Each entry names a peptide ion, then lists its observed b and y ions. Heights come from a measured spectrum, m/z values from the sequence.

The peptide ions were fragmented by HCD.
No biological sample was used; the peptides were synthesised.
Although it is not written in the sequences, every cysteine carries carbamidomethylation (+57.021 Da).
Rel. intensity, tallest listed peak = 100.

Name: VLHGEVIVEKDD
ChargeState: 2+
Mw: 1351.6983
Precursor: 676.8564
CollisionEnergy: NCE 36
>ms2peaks
(635.351,100) (b6)
(536.283,98) (b5)
(377.167,58) (y3)
(350.219,57) (b3)
(748.435,45) (b7)
(570.780,27) (y10(2+))
(506.209,20) (y4)
(213.160,15) (b2)
(1003.494,14) (y9)
(605.278,13) (y5)
(847.504,12) (b8)
(627.322,11) (y11(2+))
(407.240,11) (b4)
(1140.553,8) (y10)
(249.072,6) (y2)
(134.045,6) (y1)
END

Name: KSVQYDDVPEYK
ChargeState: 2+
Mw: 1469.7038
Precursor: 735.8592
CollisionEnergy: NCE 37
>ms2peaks
(536.271,100) (y4)
(310.176,71) (y2)
(147.113,23) (y1)
(836.378,21) (b7)
(935.447,20) (b8)
(635.340,15) (y5)
(1028.457,8) (y8)
(439.219,7) (y3)
(721.352,6) (b6)
(865.394,6) (y7)
(216.134,5) (b2)
(1161.542,5) (b10)
(315.203,5) (b3)
(750.367,4) (y6)
(606.325,3) (b5)
(1156.516,3) (y9)
(443.261,2) (b4)
(1342.616,2) (y11)
(1255.584,2) (y10)
(1324.606,1) (b11)
END

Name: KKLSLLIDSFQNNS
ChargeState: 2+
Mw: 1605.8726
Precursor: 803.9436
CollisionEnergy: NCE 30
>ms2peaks
(796.565,100) (b7)
(683.481,93) (b6)
(570.397,60) (b5)
(911.592,50) (b8)
(334.136,47) (y3)
(751.422,45) (b13(2+))
(694.401,43) (b12(2+))
(1145.693,41) (b10)
(370.281,39) (b3)
(1273.751,36) (b11)
(220.093,36) (y2)
(257.197,30) (b2)
(462.194,28) (y4)
(637.379,26) (b11(2+))
(998.624,26) (b9)
(457.313,21) (b4)
(609.263,9) (y5)
(811.322,8) (y7)
(696.295,7) (y6)
(924.406,7) (y8)
(499.816,6) (b9(2+))
(573.350,6) (b10(2+))
(1387.794,6) (b12)
(1037.490,4) (y9)
(456.300,3) (b8(2+))
(106.050,2) (y1)
END

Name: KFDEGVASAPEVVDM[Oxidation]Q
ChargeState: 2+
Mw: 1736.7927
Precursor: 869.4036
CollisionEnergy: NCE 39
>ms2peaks
(294.112,100) (y2)
(147.076,80) (y1)
(905.436,50) (b9)
(409.139,41) (y3)
(391.198,31) (b3)
(1131.532,31) (b11)
(676.330,30) (b6)
(520.240,25) (b4)
(747.367,24) (b7)
(834.399,21) (b8)
(508.207,11) (y4)
(833.371,9) (y7)
(577.262,9) (b5)
(1230.600,8) (b12)
(276.171,7) (b2)
(607.276,6) (y5)
END

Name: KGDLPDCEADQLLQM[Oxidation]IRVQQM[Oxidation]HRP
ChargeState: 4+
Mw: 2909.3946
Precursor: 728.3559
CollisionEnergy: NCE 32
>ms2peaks
(728.369,100) (y11(2+))
(784.911,45) (y12(2+))
(414.235,34) (b4)
(841.453,21) (y13(2+))
(915.388,18) (b8)
(626.314,15) (b6)
(786.345,14) (b7)
(986.425,10) (b9)
(1229.510,9) (b11)
(1101.452,8) (b10)
(905.482,8) (y14(2+))
(116.071,8) (y1)
(493.716,7) (b9(2+))
(962.996,6) (y15(2+))
(590.822,6) (y9(2+))
(615.259,5) (b11(2+))
(551.229,5) (b10(2+))
(301.151,5) (b3)
(998.514,4) (y16(2+))
(523.610,3) (y12(3+))
(458.197,3) (b8(2+))
(485.915,3) (y11(3+))
(911.452,3) (y7)
(313.661,3) (b6(2+))
(534.280,3) (y8(2+))
(511.287,3) (b5)
(1342.594,2) (b12)
(409.231,2) (y3)
(256.147,2) (b5(2+))
(186.124,1) (b2)
END

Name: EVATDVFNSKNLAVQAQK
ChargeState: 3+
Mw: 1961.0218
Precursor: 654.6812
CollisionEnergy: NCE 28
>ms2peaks
(867.463,100) (y16(2+))
(781.420,65) (y14(2+))
(674.373,48) (y12(2+))
(831.944,48) (y15(2+))
(723.907,36) (y13(2+))
(644.373,24) (y6)
(573.336,18) (y5)
(229.118,17) (b2)
(600.838,16) (y11(2+))
(871.500,12) (y8)
(474.267,12) (y4)
(346.208,11) (y3)
(543.817,8) (y10(2+))
(1086.627,7) (y10)
(275.171,6) (y2)
(757.457,6) (y7)
(147.113,5) (y1)
(1200.670,3) (y11)
(300.155,3) (b3)
(287.171,2) (y5(2+))
END

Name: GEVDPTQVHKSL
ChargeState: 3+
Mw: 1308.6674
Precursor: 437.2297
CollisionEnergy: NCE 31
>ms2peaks
(455.261,100) (y8(2+))
(187.071,71) (b2)
(909.515,30) (y8)
(484.288,29) (y4)
(812.462,23) (y7)
(347.229,22) (y3)
(132.102,21) (y1)
(583.356,18) (y5)
(711.415,13) (y6)
(406.735,13) (y7(2+))
(219.134,12) (y2)
(110.071,11) (immonium H)
END

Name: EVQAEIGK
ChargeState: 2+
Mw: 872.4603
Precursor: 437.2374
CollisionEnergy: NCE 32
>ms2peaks
(204.134,100) (y2)
(517.298,92) (y5)
(317.218,59) (y3)
(645.357,45) (y6)
(446.261,31) (y4)
(147.113,29) (y1)
(229.118,8) (b2)
(323.182,2) (y6(2+))
END

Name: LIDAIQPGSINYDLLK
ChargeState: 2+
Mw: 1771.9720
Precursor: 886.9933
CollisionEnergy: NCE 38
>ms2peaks
(342.202,100) (b3)
(413.239,64) (b4)
(227.175,34) (b2)
(1119.604,32) (y10)
(765.414,12) (y6)
(488.308,10) (y4)
(260.197,9) (y2)
(373.281,9) (y3)
(651.371,8) (y5)
(147.113,8) (y1)
(1022.552,5) (y9)
(526.324,3) (b5)
(965.530,3) (y8)
(878.498,2) (y7)
(560.306,2) (y10(2+))
(1247.663,1) (y11)
(1360.747,1) (y12)
(654.382,1) (b6)
(1546.811,1) (y14)
(1431.784,1) (y13)
END